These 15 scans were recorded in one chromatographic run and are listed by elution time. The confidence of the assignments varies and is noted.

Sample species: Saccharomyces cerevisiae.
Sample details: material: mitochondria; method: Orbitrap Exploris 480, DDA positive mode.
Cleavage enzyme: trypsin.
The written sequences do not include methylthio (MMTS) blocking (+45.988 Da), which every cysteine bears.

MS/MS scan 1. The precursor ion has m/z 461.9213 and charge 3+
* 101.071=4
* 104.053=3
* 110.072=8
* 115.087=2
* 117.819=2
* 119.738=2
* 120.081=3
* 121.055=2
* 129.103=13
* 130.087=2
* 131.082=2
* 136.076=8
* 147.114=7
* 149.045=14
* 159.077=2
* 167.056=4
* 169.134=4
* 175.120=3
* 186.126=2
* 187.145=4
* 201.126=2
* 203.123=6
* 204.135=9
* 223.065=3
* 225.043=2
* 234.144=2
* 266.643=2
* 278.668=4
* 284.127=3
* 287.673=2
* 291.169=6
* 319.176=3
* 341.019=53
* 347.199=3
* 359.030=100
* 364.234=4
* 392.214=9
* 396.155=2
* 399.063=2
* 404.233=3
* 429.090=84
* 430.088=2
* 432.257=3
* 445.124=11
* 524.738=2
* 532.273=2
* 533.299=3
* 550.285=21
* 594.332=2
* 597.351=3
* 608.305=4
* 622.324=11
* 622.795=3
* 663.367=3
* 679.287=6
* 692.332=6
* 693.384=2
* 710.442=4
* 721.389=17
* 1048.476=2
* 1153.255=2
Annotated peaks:
| m/z | ion |
|---|---|
| 110.07 | imm. H |
| 129.10 | y1-H2O |
| 130.09 | y1-NH3 |
| 147.11 | y1 |
| 186.13 | y2-H2O |
| 204.14 | y2 |
| 266.64 | y6-H2O++ |
| 291.17 | y3 |
| 364.23 | b3 |
| 392.21 | y4 |
| 396.16 | int. HEE |
| 532.27 | y6-H2O |
| 550.29 | y6 |
| 622.32 | b5 |
| 663.37 | y7 |
| 721.39 | b6 |
Rank 1: LLHEEVISATSGK
Reliability: very strong, 99%
Other candidates: none found
Chemical formula: C60H102N16O21; Precursor mass error: +1.1 ppm; From protein: Glutamyl-tRNA(Gln) amidotransferase subunit B, mitochondrial (PET112, P33893); Location: 425-437; Species: Saccharomyces cerevisiae

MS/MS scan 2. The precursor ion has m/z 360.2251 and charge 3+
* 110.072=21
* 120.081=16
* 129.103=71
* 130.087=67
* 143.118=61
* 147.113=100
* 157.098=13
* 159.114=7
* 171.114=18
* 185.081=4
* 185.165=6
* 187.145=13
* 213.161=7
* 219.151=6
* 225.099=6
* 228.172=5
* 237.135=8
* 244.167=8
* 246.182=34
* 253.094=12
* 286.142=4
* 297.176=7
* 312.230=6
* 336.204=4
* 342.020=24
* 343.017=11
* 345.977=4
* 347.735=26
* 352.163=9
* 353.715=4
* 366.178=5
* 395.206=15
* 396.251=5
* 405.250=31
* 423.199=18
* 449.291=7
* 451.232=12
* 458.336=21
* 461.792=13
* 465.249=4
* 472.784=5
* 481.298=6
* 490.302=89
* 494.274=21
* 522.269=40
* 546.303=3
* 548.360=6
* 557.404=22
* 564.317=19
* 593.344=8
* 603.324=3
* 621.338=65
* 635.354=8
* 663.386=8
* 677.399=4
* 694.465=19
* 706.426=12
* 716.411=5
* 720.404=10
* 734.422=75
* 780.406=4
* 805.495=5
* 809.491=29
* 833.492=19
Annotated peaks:
| m/z | ion |
|---|---|
| 110.07 | imm. H |
| 129.10 | a2 |
| 130.09 | y1-NH3 |
| 143.12 | int. GL-CO |
| 147.11 | y1 |
| 157.10 | b2 |
| 171.11 | int. GL |
| 185.17 | int. VL-CO |
| 213.16 | int. VL |
| 225.10 | int. DH-CO |
| 228.17 | y2-H2O |
| 237.14 | int. HV |
| 246.18 | y2 |
| 253.09 | int. DH |
| 286.14 | int. GLD |
| 312.23 | int. VVL |
| 336.20 | int. HVV |
| 347.74 | y6++ |
| 352.16 | int. DHV |
| 366.18 | int. LDH |
| 405.25 | y7++ |
| 423.20 | int. GLDH |
| 449.29 | int. HVVL |
| 451.23 | int. DHVV |
| 458.34 | y4 |
| 461.79 | y8++ |
| 465.25 | int. LDHV |
| 481.30 | y9-H2O++ |
| 490.30 | y9++ |
| 494.27 | a5 |
| 522.27 | b5 |
| 557.40 | y5 |
| 593.34 | a6 |
| 603.32 | b6-H2O |
| 621.34 | b6 |
| 694.47 | y6 |
| 720.40 | b7 |
| 805.50 | a8 |
| 809.49 | y7 |
| 833.49 | b8 |
Rank 1: VGLDHVVLVK
Reliability: very strong, 99%
Other candidates: none found
Chemical formula: C50H87N13O13; Precursor mass error: -1.1 ppm; From protein: Probable 2-methylcitrate dehydratase (PDH1, Q12428); Location: 195-204; Species: Saccharomyces cerevisiae

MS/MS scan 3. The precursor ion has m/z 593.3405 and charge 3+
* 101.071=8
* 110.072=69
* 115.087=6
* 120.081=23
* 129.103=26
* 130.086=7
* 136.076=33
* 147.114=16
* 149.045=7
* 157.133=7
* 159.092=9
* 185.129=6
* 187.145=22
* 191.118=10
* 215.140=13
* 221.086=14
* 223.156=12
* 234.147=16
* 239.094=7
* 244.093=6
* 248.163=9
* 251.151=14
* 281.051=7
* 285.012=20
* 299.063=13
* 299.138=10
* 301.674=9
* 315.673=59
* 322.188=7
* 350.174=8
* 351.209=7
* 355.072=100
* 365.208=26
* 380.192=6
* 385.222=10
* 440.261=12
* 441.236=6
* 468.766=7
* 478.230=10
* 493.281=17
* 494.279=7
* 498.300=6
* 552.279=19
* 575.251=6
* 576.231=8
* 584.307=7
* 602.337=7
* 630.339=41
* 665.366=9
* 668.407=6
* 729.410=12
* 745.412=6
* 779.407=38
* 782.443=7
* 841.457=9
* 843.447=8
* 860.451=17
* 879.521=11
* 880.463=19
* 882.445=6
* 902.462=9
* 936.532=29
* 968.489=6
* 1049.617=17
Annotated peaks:
| m/z | ion |
|---|---|
| 110.07 | imm. H |
| 129.10 | y1-H2O |
| 130.09 | y1-NH3 |
| 147.11 | y1 |
| 223.16 | a2 |
| 248.16 | y2 |
| 251.15 | b2 |
| 315.67 | b5++ |
| 365.21 | b6++ |
| 380.19 | int. IEH |
| 385.22 | y3 |
| 440.26 | y8++ |
| 468.77 | y9++ |
| 493.28 | b4 |
| 498.30 | y4 |
| 630.34 | b5 |
| 668.41 | y6 |
| 729.41 | b6 |
| 782.44 | y7 |
| 879.52 | y8 |
| 936.53 | y9 |
| 1049.62 | y10 |
Rank 1: HLIEHVLGPNGLLHTK
Reliability: very strong, 99%
Other candidates: none found
Chemical formula: C81H132N24O21; Precursor mass error: -0.1 ppm; From protein: Metal resistance protein YCF1 (YCF1, P39109); Location: 790-805; Species: Saccharomyces cerevisiae

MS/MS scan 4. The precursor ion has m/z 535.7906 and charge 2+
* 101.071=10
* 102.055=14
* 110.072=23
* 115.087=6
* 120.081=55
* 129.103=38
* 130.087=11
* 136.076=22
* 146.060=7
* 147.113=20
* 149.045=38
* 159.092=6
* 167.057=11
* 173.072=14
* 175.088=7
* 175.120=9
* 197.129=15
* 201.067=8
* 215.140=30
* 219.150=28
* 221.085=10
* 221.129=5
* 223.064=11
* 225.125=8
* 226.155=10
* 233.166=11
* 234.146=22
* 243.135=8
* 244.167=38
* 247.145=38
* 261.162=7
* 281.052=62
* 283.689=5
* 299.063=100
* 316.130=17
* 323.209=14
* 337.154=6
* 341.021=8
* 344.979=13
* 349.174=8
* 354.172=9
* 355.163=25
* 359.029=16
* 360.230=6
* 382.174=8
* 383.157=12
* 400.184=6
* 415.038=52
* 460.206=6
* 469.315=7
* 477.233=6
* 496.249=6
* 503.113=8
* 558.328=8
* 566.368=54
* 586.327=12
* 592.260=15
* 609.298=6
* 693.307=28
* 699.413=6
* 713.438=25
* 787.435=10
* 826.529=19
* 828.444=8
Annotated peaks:
| m/z | ion |
|---|---|
| 102.06 | a1 |
| 129.10 | y1-H2O |
| 130.09 | y1-NH3 |
| 136.08 | imm. Y |
| 147.11 | y1 |
| 215.14 | a2 |
| 225.13 | b2-H2O |
| 243.14 | b2 |
| 283.69 | y4++ |
| 566.37 | y4 |
| 828.44 | y6 |
Rank 1: EICLKYKK
Reliability: moderate, 80%
Other candidates: none found

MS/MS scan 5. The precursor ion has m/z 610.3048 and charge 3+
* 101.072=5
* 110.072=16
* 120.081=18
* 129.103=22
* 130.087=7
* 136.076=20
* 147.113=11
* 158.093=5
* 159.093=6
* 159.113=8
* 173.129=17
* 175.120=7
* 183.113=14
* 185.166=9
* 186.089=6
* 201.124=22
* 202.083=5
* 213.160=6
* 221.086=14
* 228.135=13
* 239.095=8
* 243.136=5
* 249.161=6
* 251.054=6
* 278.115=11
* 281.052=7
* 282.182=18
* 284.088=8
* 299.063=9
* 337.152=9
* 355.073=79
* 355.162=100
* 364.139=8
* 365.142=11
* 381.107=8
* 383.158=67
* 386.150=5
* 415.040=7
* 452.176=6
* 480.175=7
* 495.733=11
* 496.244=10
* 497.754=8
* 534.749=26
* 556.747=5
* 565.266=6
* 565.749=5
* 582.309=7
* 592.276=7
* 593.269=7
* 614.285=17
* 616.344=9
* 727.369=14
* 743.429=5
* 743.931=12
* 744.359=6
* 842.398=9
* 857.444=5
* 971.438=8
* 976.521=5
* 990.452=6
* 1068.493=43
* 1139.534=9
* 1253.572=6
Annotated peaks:
| m/z | ion |
|---|---|
| 110.07 | imm. H |
| 136.08 | imm. Y |
| 158.09 | y1-NH3 |
| 173.13 | a2 |
| 175.12 | y1 |
| 183.11 | b2-H2O |
| 201.12 | b2 |
| 282.18 | b3-H2O |
| 534.75 | y9++ |
| 614.29 | y5 |
| 727.37 | y6 |
| 842.40 | y7 |
| 971.44 | y8 |
| 1068.49 | y9 |
| 1139.53 | y10 |
| 1253.57 | y11 |
Rank 1: VTVLYNAPEDIGNHMR
Reliability: very strong, 99%
Other candidates: none found
Chemical formula: C79H125N23O25S; Precursor mass error: -0.7 ppm; From protein: Protein PBN1 (PBN1, P25580); Location: 7-22; Species: Saccharomyces cerevisiae

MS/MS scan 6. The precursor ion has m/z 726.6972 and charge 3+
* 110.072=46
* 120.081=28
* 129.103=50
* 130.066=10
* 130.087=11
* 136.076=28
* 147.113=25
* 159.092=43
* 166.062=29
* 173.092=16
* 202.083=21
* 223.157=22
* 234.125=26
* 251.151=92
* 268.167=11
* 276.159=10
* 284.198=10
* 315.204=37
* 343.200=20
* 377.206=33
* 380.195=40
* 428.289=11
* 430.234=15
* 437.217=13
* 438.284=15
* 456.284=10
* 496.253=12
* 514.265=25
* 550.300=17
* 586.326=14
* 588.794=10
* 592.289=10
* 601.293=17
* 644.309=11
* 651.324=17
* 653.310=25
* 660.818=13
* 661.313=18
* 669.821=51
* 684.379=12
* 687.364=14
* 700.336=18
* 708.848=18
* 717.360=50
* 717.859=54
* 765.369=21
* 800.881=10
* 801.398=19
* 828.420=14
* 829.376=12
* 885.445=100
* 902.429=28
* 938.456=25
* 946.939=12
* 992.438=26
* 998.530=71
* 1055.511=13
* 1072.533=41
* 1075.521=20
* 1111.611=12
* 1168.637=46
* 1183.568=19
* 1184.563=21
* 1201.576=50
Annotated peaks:
| m/z | ion |
|---|---|
| 120.08 | imm. F |
| 129.10 | y1-H2O |
| 130.09 | y1-NH3 |
| 136.08 | imm. Y |
| 147.11 | y1 |
| 700.34 | y5 |
| 800.88 | y13++ |
| 829.38 | y6 |
| 992.44 | y7 |
| 1168.64 | b11-H2O |
Rank 1: KGTYKPPIDSVYEFDQYK
Reliability: strong, 90%
Other candidates: none found
Chemical formula: C102H148N22O31; Precursor mass error: +0.8 ppm; From protein: Protein YIM1 (YIM1, P28625); Location: 328-345; Species: Saccharomyces cerevisiae

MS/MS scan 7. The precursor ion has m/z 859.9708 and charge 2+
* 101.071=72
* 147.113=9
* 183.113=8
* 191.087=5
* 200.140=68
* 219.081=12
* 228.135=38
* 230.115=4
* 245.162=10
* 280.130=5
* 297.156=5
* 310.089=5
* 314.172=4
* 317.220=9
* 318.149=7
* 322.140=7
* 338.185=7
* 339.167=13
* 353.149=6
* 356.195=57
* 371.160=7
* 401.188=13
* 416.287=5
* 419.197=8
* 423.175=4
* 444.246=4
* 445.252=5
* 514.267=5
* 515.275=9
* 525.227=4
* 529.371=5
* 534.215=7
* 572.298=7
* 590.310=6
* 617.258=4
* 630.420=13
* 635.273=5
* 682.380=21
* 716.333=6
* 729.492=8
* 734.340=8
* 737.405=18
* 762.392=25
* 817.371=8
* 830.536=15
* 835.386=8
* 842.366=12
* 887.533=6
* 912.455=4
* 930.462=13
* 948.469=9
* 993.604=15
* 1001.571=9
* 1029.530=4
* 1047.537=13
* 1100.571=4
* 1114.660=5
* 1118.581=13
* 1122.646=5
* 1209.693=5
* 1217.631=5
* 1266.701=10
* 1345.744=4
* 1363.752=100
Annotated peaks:
| m/z | ion |
|---|---|
| 101.07 | imm. Q |
| 314.17 | b3 |
| 887.53 | y8 |
| 1001.57 | y9 |
| 1114.66 | y10 |
Rank 1: VVDYQLNGTQTLLVR
Reliability: strong, 90%
Other candidates: none found
Chemical formula: C76H127N21O24; Precursor mass error: -5.4 ppm; From protein: Lysine--tRNA ligase, mitochondrial (MSK1, P32048); Location: 216-230; Species: Saccharomyces cerevisiae

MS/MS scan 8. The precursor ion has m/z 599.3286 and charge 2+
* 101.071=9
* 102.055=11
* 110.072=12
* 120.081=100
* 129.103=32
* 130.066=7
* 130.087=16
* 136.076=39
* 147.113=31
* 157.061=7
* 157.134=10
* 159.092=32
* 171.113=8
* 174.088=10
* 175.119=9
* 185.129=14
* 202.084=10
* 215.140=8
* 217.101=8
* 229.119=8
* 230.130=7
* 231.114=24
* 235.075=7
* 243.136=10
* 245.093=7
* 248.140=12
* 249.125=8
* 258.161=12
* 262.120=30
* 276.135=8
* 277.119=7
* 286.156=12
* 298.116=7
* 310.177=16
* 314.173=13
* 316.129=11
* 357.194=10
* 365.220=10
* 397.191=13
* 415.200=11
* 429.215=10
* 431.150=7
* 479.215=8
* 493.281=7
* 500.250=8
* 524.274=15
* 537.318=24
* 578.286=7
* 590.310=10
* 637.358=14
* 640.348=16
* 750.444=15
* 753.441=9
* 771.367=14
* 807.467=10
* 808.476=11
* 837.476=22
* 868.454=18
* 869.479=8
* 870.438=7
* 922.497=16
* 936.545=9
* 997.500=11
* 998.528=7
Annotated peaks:
| m/z | ion |
|---|---|
| 102.06 | imm. E |
| 120.08 | imm. F |
| 129.10 | y1-H2O |
| 130.09 | y1-NH3 |
| 136.08 | imm. Y |
| 147.11 | y1 |
| 245.09 | b2-NH3 |
| 262.12 | b2 |
| 479.22 | int. SYVE |
| 750.44 | y6 |
| 837.48 | y7 |
| 936.55 | y8 |
Rank 1: FNVSYVEVIK
Reliability: strong, 90%
Other candidates: none found
Chemical formula: C57H88N12O16; Precursor mass error: -1.2 ppm; From protein: Vacuolar v-SNARE NYV1 (NYV1, Q12255); Location: 4-13; Species: Saccharomyces cerevisiae
Probably mixed in: NSEDLFQFAK [z=2] - b2 202.08, y3 365.22, y4 493.28, y5 640.35, y7 868.45, y8 997.50

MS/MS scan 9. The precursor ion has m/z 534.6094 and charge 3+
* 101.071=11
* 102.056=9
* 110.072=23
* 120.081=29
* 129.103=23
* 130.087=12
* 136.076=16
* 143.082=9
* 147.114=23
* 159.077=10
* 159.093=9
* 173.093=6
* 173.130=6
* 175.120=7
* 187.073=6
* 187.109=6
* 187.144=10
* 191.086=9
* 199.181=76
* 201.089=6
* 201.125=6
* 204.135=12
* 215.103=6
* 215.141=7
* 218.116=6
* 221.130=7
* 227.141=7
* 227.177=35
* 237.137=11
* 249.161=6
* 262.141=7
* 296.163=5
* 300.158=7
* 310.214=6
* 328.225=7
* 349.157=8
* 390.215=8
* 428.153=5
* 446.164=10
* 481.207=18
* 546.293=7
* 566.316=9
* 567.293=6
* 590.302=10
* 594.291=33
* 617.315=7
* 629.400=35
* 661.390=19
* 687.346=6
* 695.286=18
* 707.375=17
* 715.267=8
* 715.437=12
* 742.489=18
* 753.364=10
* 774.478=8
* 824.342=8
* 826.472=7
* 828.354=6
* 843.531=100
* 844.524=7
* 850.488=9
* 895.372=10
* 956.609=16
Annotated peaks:
| m/z | ion |
|---|---|
| 110.07 | imm. H |
| 129.10 | y1-H2O |
| 130.09 | y1-NH3 |
| 147.11 | y1 |
| 173.09 | y3-NH3++ |
| 661.39 | y6 |
| 715.27 | b7 |
| 774.48 | y7 |
| 828.35 | b8 |
Rank 1: CHNIGSGILSLVNTK
Reliability: strong, 90%
Other candidates: none found
Chemical formula: C67H116N20O21S2; Precursor mass error: -0.1 ppm; From protein: Long-chain-fatty-acid--CoA ligase 2 (FAA2, P39518); Location: 140-154; Species: Saccharomyces cerevisiae
Probably mixed in: IITIGAQLLK [z=2] - b2 227.18, b3 328.23, y6 629.40, y7 742.49, y8 843.53

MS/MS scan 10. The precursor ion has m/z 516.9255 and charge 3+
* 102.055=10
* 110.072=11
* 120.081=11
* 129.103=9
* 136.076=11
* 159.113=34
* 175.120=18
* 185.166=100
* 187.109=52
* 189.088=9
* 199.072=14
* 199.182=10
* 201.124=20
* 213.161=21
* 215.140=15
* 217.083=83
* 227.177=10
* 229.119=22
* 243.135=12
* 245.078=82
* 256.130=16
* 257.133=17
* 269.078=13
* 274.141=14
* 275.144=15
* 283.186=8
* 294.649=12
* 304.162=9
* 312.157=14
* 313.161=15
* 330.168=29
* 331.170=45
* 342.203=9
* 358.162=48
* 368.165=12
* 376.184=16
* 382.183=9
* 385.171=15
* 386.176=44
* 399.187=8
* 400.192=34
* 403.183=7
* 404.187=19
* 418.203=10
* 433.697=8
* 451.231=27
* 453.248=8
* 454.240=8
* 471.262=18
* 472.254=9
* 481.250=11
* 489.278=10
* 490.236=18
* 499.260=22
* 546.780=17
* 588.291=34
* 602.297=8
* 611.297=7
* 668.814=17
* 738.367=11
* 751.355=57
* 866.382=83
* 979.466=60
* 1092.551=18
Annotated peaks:
| m/z | ion |
|---|---|
| 102.06 | imm. E |
| 110.07 | imm. H |
| 120.08 | imm. F |
| 136.08 | imm. Y |
| 175.12 | y1 |
| 185.17 | a2 |
| 213.16 | b2 |
| 294.65 | y4++ |
| 304.16 | y2 |
| 342.20 | int. LLD |
| 358.16 | int. LDE |
| 376.18 | y5++ |
| 433.70 | y6++ |
| 451.23 | y3 |
| 490.24 | y7++ |
| 546.78 | y8++ |
| 588.29 | y4 |
| 602.30 | y9-H2O++ |
| 611.30 | y9++ |
| 668.81 | y10++ |
| 751.36 | y5 |
| 866.38 | y6 |
| 979.47 | y7 |
| 1092.55 | y8 |
Rank 1: VLDELLDYHFER
Reliability: very strong, 99%
Other candidates: none found
Chemical formula: C71H105N17O22; Precursor mass error: -4.7 ppm; From protein: Squalene epoxidase ERG1 (ERG1, P32476); Location: 373-384; Species: Saccharomyces cerevisiae

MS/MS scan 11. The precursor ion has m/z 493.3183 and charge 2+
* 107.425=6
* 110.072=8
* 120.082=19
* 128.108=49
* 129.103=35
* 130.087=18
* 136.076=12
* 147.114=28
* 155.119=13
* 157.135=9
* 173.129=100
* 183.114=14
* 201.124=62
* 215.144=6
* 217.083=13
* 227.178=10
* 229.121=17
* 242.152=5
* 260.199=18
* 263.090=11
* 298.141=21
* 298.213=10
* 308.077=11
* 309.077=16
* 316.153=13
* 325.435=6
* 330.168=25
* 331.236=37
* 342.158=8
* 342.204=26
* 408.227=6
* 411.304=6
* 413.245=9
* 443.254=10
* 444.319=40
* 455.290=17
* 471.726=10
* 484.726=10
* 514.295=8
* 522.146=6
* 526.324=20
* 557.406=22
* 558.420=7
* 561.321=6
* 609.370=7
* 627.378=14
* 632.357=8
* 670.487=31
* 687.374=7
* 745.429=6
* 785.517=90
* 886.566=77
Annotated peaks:
| m/z | ion |
|---|---|
| 129.10 | y1-H2O |
| 130.09 | y1-NH3 |
| 147.11 | y1 |
| 173.13 | a2 |
| 183.11 | b2-H2O |
| 201.12 | b2 |
| 217.08 | int. TD |
| 227.18 | int. LL |
| 229.12 | int. DL |
| 260.20 | y2 |
| 298.14 | b3-H2O |
| 298.21 | int. LLA |
| 316.15 | b3 |
| 330.17 | int. TDL |
| 331.24 | y3 |
| 342.20 | int. DLL |
| 443.25 | int. TDLL |
| 444.32 | y4 |
| 455.29 | int. DLLL |
| 557.41 | y5 |
| 670.49 | y6 |
| 785.52 | y7 |
| 886.57 | y8 |
Rank 1: VTDLLLALK
Reliability: very strong, 99%
Other candidates: none found
Chemical formula: C46H84N10O13; Precursor mass error: +0.1 ppm; From protein: Protein FMP27, mitochondrial (FMP27, Q06179); Location: 2569-2577; Species: Saccharomyces cerevisiae

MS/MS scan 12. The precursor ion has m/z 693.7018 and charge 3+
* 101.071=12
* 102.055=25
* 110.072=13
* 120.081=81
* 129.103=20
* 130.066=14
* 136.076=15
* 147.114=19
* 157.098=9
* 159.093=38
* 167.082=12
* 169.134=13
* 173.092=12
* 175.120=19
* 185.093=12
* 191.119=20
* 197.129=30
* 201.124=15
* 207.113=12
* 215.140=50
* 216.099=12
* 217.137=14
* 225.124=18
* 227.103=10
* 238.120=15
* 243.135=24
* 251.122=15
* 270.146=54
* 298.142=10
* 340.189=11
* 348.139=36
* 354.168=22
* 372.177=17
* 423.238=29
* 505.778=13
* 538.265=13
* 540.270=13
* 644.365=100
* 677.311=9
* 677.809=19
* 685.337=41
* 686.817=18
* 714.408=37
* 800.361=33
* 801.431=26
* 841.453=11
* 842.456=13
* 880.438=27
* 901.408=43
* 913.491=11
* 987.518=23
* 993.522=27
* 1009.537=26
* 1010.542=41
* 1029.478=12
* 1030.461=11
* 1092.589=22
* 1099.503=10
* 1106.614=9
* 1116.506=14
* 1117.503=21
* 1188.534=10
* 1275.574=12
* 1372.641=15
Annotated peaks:
| m/z | ion |
|---|---|
| 102.06 | imm. E |
| 110.07 | imm. H |
| 129.10 | y1-H2O |
| 147.11 | y1 |
| 159.09 | imm. W |
| 217.14 | a2 |
| 714.41 | y6 |
| 801.43 | y7 |
| 880.44 | b9 |
| 987.52 | y8 |
| 993.52 | b10 |
| 1092.59 | b11 |
Rank 1: LMALAHGADLVWSPEIIDK
Reliability: strong, 90%
Other candidates: none found
Chemical formula: C95H151N23O27S; Precursor mass error: -1.7 ppm; From protein: tRNA-dihydrouridine(20) synthase [NAD(P)+] (SMM1, P53720); Location: 23-41; Species: Saccharomyces cerevisiae

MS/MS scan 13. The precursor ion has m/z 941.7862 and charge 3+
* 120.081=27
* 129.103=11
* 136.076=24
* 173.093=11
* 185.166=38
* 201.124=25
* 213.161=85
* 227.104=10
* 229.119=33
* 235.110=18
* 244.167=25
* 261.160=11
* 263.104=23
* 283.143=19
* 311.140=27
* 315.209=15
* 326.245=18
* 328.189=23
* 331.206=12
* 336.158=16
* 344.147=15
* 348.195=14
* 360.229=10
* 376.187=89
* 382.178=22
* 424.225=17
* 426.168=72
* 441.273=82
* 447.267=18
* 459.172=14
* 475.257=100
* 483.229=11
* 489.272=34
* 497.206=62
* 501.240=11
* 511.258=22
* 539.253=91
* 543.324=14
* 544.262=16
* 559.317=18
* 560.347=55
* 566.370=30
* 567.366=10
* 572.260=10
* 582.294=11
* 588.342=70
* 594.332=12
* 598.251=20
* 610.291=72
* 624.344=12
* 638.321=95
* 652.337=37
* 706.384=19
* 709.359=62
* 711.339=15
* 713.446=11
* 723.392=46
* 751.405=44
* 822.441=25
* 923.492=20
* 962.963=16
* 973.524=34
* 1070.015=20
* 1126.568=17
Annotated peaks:
| m/z | ion |
|---|---|
| 120.08 | imm. F |
| 129.10 | y1-H2O |
| 201.12 | a2 |
| 229.12 | b2 |
| 244.17 | y2 |
| 328.19 | y3-NH3 |
| 344.15 | b3 |
| 459.17 | b4 |
| 544.26 | a5 |
| 572.26 | b5 |
| 962.96 | y17++ |
| 973.52 | y9 |
| 1070.02 | y19++ |
| 1126.57 | y20++ |
Rank 1: VEDDLLDVFNSSMEQKPVNFNGTPK
Reliability: strong, 90%
Other candidates: none found
Chemical formula: C123H191N31O43S; Precursor mass error: -2.3 ppm; From protein: Small ribosomal subunit protein mS46 (RSM28, Q03430); Location: 139-163; Species: Saccharomyces cerevisiae

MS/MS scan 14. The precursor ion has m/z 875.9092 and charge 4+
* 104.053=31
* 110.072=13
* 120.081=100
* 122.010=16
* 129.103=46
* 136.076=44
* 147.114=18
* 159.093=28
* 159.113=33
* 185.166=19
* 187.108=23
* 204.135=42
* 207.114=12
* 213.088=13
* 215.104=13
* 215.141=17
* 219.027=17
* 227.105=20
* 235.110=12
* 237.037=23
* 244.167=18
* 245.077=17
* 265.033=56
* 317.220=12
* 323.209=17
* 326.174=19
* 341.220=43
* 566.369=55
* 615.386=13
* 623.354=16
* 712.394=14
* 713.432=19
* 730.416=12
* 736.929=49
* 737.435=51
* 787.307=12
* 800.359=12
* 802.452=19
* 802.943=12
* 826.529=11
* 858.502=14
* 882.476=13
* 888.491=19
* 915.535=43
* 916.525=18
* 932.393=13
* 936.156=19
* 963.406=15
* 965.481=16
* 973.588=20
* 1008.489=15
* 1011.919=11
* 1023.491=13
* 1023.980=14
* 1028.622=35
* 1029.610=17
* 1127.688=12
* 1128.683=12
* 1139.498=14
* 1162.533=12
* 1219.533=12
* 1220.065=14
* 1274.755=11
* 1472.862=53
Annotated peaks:
| m/z | ion |
|---|---|
| 104.05 | imm. M |
| 120.08 | imm. F |
| 122.01 | a1 |
| 129.10 | y1-H2O |
| 147.11 | y1 |
| 159.11 | y3++ |
| 187.11 | y2-NH3 |
| 204.14 | y2 |
| 213.09 | int. PD |
| 215.10 | int. DV |
| 237.04 | a2 |
| 245.08 | int. DE |
| 265.03 | b2 |
| 317.22 | y3 |
| 326.17 | int. PDI |
| 615.39 | y6 |
| 712.39 | y7-H2O |
| 730.42 | y7 |
| 736.93 | y14++ |
| 737.44 | y14++ isotope |
| 802.45 | y15++ |
| 858.50 | y8 |
| 888.49 | y17++ |
| 915.54 | y9 |
| 936.16 | y26+++ |
| 1028.62 | y10 |
| 1127.69 | y11 |
| 1128.68 | y11 isotope |
| 1274.76 | y12 |
| 1472.86 | y14 |
Rank 1: CDVDESPDIAKECEVTAMPTFVLGKDGQLIGK
Reliability: strong, 90%
Other candidates: none found
Chemical formula: C148H242N36O51S5; Precursor mass error: +0.7 ppm; From protein: Thioredoxin-3, mitochondrial (TRX3, P25372); Location: 80-111; Species: Saccharomyces cerevisiae

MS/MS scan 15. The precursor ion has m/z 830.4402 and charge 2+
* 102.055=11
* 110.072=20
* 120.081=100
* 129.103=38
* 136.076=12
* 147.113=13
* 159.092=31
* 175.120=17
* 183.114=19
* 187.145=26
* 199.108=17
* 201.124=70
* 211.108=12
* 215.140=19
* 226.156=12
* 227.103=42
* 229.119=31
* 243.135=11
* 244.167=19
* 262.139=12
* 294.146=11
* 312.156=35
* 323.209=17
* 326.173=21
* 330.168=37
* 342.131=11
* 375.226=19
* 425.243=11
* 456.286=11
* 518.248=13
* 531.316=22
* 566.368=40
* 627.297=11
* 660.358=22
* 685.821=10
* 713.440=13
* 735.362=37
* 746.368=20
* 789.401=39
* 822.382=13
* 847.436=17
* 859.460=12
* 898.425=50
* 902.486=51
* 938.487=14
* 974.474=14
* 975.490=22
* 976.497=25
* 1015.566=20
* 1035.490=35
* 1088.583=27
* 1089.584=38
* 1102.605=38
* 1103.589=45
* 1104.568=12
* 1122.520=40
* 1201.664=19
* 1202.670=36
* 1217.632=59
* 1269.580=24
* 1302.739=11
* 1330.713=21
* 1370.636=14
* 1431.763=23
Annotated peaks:
| m/z | ion |
|---|---|
| 102.06 | a1 |
| 129.10 | y1-H2O |
| 147.11 | y1 |
| 201.12 | a2 |
| 211.11 | b2-H2O |
| 229.12 | b2 |
| 262.14 | y2 |
| 312.16 | b3-H2O |
| 330.17 | b3 |
| 375.23 | y3 |
| 425.24 | b4-H2O |
| 456.29 | y4-H2O |
| 531.32 | y5 |
| 627.30 | b6-H2O |
| 660.36 | y6 |
| 789.40 | y7 |
| 902.49 | y8 |
| 1015.57 | y9 |
| 1102.61 | y10 |
| 1217.63 | y11 |
| 1330.71 | y12 |
| 1431.76 | y13 |
Rank 1: EVTLDSLLEEGVLDK
Reliability: very strong, 99%
Other candidates: none found
Chemical formula: C72H122N16O28; Precursor mass error: +2.6 ppm; From protein: ATP-dependent RNA helicase MSS116, mitochondrial (MSS116, P15424); Location: 101-115; Species: Saccharomyces cerevisiae